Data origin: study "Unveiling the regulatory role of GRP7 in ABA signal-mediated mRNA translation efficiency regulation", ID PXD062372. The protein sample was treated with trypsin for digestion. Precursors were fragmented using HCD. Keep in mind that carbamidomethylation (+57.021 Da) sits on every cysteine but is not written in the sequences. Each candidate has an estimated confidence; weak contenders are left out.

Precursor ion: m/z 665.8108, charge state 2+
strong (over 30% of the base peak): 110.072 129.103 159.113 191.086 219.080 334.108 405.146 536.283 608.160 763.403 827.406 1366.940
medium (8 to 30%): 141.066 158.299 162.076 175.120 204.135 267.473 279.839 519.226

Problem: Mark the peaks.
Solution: b2+ 219.08, y1-H2O+ 129.10, b3+ 334.11, y8+ 827.41, b4+ 405.15, a2+ 191.09, y5+ 536.28, y2+ 204.14

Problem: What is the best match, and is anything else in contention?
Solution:
* M[+15.9949]ADAVGYAGM[+15.9949]KGK 0.99

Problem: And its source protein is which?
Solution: Oleosin 20.3 kDa (OL2, Q42431), residues 147 to 159.

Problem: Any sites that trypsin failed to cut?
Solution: After K11; 1 in total.

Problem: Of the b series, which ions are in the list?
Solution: b2, b3 and b4.

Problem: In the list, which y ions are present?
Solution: y2, y5 and y8.